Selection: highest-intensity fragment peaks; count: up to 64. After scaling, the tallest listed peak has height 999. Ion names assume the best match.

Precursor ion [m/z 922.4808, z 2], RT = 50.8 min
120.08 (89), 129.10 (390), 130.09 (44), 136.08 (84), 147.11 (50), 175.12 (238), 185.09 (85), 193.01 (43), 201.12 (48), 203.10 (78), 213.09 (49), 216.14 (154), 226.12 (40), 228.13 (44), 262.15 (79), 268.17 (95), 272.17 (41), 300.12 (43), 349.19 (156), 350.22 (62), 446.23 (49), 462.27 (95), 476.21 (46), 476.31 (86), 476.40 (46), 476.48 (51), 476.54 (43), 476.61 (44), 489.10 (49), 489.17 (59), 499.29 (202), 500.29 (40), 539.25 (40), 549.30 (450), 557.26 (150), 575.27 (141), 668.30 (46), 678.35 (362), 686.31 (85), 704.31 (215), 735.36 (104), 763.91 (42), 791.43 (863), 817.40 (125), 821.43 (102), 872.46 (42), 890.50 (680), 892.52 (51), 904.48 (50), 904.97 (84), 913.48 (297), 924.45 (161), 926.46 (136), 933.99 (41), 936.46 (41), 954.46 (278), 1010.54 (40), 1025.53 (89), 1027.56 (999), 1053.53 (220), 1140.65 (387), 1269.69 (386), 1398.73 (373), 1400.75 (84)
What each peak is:
  175.12 y1 +R
  262.15 y2 +S
  349.19 y3 +S
  462.27 y4 +L
  549.30 y5 +S
  678.35 y6 +E
  791.43 y7 +L
  890.50 y8 +V
  1027.56 y9 +H
  1140.65 y10 +L
  1269.69 y11 +E
  1398.73 y12 +E
  821.43 y14++ +S[Formyl]K
  203.10 b2 +TT
  446.23 b4 +S[Formyl]K
  575.27 b5 +E
  704.31 b6 +E
  817.40 b7 +L
  954.46 b8 +H
  1053.53 b9 +V
  1010.54 y9-NH3
  185.09 b2-H2O
  300.12 b3-H2O
  557.26 b5-H2O
  686.31 b6-H2O
  936.46 b8-H2O
  926.46 a8
  1025.53 a9
  913.48 p-H2O++
  201.12 int. SL
  350.22 int. LHV
Peptide: TTS[Formyl]KEELHVLESLSSR
Probability: 0.75
Also possible: [Formyl]-TTSKEELHVLESLSSR 0.10
The peaks do not settle the modification site.
Protein match: Protein SLX4IP (SLX4IP, Q5VYV7); Location: 353-368; Organism: Homo sapiens; Measured neutral mass: 1842.947 Da

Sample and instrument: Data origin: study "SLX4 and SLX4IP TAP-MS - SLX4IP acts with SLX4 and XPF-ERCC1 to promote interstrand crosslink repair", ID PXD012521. The sample was sourced from Homo sapiens. Recorded for this sample: strain: HEK293T; material: cells; genotype: stable expression of C-terminal SFB-tagged SLX4IP; treatment: untreated; extract: tandem affinity purification (streptavidin and S-protein beads). Enzyme: trypsin. Precursors were fragmented using HCD; instrument: Q Exactive.